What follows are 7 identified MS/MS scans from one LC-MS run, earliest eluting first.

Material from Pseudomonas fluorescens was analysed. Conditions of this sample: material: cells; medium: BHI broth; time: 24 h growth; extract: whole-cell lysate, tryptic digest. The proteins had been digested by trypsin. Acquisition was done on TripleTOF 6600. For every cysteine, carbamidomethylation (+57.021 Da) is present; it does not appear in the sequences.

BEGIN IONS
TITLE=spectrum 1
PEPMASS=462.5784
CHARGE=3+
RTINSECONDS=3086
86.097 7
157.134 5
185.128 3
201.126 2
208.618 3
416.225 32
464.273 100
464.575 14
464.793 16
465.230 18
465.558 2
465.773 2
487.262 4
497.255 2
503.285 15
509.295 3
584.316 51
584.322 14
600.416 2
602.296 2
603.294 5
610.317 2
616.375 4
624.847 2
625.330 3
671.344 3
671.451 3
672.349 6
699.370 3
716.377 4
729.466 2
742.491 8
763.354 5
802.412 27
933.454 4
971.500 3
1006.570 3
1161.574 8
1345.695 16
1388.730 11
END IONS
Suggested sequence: MKLNDLSPAPGSR
P(correct): 90%
Other contenders: nothing close
Annotated peaks:
  86.097 imm. L/I
  208.618 y4²⁺
  416.225 y4
  487.262 b4
  584.316 y6
  602.296 b5
  671.344 y7
  802.412 b7

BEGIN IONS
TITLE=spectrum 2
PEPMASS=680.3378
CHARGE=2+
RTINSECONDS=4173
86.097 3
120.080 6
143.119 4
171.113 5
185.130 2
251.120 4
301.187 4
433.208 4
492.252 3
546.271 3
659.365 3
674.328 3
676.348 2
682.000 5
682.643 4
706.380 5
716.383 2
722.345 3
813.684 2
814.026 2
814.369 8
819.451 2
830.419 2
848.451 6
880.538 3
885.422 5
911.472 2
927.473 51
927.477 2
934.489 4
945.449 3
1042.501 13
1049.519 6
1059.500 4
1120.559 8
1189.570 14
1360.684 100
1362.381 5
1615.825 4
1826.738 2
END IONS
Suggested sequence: AVFDPNGIMNPGK
P(correct): 99%
Other contenders: nothing close
Annotated peaks:
  86.097 imm. L/I
  120.080 imm. F
  143.119 a2
  171.113 b2
  301.187 y3
  433.208 b4
  546.271 y5
  716.383 y7
  830.419 y8
  927.473 y9
  945.449 b9
  1042.501 y10
  1059.500 b10
  1189.570 y11

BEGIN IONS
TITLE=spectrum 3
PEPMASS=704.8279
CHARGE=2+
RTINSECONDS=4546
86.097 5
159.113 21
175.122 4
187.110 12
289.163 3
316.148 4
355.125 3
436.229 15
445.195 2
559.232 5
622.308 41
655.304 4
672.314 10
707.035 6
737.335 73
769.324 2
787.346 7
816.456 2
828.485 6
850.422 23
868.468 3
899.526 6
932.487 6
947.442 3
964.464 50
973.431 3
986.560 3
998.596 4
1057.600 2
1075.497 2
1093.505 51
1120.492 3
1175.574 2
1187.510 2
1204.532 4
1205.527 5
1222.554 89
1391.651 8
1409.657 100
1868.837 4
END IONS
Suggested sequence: SVEENLDWFNR
P(correct): 99%
Other contenders: nothing close
Annotated peaks:
  86.097 imm. L/I
  159.113 a2
  175.122 y1
  187.110 b2
  289.163 y2
  316.148 b3
  436.229 y3
  445.195 b4
  559.232 b5
  622.308 y4
  655.304 b6-NH3
  672.314 b6
  737.335 y5
  769.324 b7-H2O
  787.346 b7
  850.422 y6
  947.442 y7-NH3
  964.464 y7
  973.431 b8
  1075.497 y8-H2O
  1093.505 y8
  1120.492 b9
  1204.532 y9-H2O
  1205.527 y9-NH3
  1222.554 y9

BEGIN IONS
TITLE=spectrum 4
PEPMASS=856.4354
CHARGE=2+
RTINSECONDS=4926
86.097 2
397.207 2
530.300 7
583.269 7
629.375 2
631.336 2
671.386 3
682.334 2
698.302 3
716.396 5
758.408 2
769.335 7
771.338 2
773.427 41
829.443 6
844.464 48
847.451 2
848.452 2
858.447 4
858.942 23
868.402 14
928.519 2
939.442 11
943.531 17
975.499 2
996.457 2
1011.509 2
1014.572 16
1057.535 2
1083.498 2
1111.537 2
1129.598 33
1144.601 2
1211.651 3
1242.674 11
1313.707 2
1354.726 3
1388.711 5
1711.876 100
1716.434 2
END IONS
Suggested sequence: ADDPALDAVAGSVGGALGR
P(correct): 99%
Other contenders: nothing close
Annotated peaks:
  86.097 imm. L/I
  397.207 DPAL internal
  530.300 y6
  583.269 b6
  629.375 y7
  698.302 b7
  716.396 y8
  769.335 b8
  773.427 y9
  844.464 y10
  868.402 b9
  939.442 b10
  943.531 y11
  996.457 b11
  1014.572 y12
  1083.498 b12
  1129.598 y13
  1242.674 y14
  1313.707 y15

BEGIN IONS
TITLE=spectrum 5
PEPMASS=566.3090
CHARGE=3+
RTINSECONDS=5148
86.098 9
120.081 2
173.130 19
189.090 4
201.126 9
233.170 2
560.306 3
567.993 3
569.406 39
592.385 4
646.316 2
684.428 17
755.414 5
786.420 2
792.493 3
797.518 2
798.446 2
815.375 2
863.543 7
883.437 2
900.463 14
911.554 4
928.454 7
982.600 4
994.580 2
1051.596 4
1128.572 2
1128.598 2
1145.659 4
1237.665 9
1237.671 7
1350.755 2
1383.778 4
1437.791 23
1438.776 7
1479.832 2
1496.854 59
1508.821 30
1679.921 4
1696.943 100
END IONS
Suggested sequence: TSASIGEGMASLFLGKK
P(correct): 90%
Other contenders: nothing close
Annotated peaks:
  86.098 imm. L/I
  120.081 imm. F
  189.090 b2
  560.306 precursor-H2O³⁺
  592.385 y5
  646.316 b7
  792.493 y7
  798.446 y16²⁺
  863.543 y8
  994.580 y9
  1051.596 y10
  1237.665 y12
  1350.755 y13
  1437.791 y14
  1508.821 y15

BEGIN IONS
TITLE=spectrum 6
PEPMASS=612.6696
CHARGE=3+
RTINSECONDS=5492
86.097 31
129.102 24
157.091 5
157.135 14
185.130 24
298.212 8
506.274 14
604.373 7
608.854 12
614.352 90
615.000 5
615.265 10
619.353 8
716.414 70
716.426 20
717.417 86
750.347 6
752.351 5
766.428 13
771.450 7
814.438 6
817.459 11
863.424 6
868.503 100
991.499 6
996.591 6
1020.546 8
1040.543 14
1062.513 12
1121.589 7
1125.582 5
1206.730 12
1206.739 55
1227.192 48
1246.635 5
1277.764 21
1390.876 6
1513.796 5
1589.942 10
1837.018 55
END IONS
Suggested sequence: AIIALTESGYTPLIMSR
P(correct): 90%
Other contenders: nothing close
Annotated peaks:
  86.097 imm. L/I
  157.135 a2
  185.130 b2
  298.212 b3
  506.274 y4
  619.353 y5
  716.414 y6
  817.459 y7

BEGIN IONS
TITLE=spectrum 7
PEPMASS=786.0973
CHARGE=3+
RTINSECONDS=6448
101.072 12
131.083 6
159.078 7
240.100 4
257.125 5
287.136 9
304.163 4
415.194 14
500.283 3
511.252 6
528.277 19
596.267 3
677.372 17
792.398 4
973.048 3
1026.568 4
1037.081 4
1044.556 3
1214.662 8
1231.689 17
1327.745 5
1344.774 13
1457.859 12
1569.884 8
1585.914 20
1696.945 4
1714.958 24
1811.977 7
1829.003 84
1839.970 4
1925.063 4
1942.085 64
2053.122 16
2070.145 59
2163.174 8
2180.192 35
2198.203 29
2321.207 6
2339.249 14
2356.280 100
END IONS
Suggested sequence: SAQQLNEQLLGLLRDQFNLR
P(correct): 99%
Other contenders: nothing close
Annotated peaks:
  101.072 imm. Q
  131.083 a2
  159.078 b2
  257.125 QQ internal
  287.136 b3
  415.194 b4
  500.283 a5
  511.252 b5-NH3
  528.277 b5
  677.372 y5
  792.398 y6
  1026.568 y17-H2O²⁺
  1044.556 y8-NH3
  1214.662 y10-NH3
  1231.689 y10
  1327.745 y11-NH3
  1344.774 y11
  1457.859 y12
  1585.914 y13
  1696.945 y14-H2O
  1714.958 y14
  1811.977 y15-NH3
  1829.003 y15
  1925.063 y16-NH3
  1942.085 y16
  2053.122 y17-NH3
  2070.145 y17
  2180.192 y18-H2O
  2198.203 y18
  2356.280 precursor